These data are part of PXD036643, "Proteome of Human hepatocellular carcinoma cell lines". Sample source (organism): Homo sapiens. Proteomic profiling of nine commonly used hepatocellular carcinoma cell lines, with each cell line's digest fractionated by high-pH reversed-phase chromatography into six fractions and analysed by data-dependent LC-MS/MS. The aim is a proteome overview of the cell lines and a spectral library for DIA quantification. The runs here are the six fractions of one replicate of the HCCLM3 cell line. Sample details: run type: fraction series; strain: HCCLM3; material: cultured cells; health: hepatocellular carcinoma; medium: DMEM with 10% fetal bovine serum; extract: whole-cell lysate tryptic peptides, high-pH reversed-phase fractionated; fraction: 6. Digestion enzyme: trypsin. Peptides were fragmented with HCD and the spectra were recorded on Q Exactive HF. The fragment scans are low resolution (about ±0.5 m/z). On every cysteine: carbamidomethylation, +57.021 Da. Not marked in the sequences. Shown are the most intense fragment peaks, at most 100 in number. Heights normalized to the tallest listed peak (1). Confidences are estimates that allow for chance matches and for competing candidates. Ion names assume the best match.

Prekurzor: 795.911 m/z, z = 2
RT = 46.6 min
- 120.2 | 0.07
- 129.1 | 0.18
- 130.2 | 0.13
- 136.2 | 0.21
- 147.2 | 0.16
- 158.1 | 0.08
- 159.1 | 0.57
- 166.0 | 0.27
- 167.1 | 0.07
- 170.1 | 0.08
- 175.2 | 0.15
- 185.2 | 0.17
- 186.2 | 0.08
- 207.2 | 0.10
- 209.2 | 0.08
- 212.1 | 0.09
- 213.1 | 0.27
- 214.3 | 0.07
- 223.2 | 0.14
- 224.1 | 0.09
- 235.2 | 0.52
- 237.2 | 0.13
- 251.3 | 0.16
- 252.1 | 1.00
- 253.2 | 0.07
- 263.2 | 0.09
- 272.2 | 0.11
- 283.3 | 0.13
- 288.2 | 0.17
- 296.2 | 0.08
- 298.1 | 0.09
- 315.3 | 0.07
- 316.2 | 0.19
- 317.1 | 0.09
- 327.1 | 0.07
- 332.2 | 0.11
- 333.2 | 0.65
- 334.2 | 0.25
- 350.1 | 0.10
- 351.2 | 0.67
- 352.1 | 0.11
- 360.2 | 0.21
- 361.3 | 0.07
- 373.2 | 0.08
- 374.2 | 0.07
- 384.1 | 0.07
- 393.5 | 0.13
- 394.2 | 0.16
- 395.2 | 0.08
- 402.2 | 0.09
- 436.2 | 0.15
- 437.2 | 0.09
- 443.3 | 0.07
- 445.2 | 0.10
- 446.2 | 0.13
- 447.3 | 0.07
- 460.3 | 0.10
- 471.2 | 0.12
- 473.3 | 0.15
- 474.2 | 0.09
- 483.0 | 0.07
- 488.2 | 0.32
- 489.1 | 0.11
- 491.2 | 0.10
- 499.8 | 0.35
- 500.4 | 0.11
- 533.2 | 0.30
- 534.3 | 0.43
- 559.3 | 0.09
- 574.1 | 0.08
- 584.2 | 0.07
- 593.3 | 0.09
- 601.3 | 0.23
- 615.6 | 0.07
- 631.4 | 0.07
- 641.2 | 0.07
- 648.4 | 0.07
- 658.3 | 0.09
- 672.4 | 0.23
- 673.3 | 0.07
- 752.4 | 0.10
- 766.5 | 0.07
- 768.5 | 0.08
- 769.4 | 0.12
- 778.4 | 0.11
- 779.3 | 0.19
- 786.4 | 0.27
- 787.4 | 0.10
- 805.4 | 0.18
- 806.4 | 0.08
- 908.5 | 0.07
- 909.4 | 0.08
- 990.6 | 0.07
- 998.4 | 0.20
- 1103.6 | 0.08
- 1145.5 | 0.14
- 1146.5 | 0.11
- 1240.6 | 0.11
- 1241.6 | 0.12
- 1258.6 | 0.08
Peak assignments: 129.1 y1-H2O | 147.2 y1 | 159.1 W immonium | 235.2 b2-NH3 | 252.1 b2 | 315.3 y2-H2O | 316.2 y2-NH3 | 333.2 y2 | 351.2 b3 | 352.1 b3 iso1 | 446.2 y3 | 460.3 y7²⁺ or a4 | 471.2 b4-NH3 | 488.2 b4 | 489.1 b4 iso1 | 499.8 b9²⁺ | 584.2 b5-NH3 | 593.3 y4 | 601.3 b5 | 672.4 b6 | 673.3 b6 iso1 | 769.4 b7-NH3 | 786.4 b7 | 787.4 b7 iso1 | 805.4 y6 | 806.4 y6 iso1 | 990.6 y8 | 998.4 b9 | 1103.6 y9 | 1145.5 b10 | 1146.5 b10 iso1 | 1240.6 y10 | 1241.6 b11-NH3 | 1258.6 b11
Sequences that fit: {"NHVHIANPDFIWK": 0.99}
PTMs: none
Formula: C75H107N21O18
Share of listed intensity explained: 50%
Bonds covered: 10 of 12
Protein match: Protein mono-ADP-ribosyltransferase PARP4 (PARP4, Q9UKK3)
Species: Homo sapiens
Precursor neutral mass: 1589.807 Da
Order taken from the database: N1-H2, P8-D9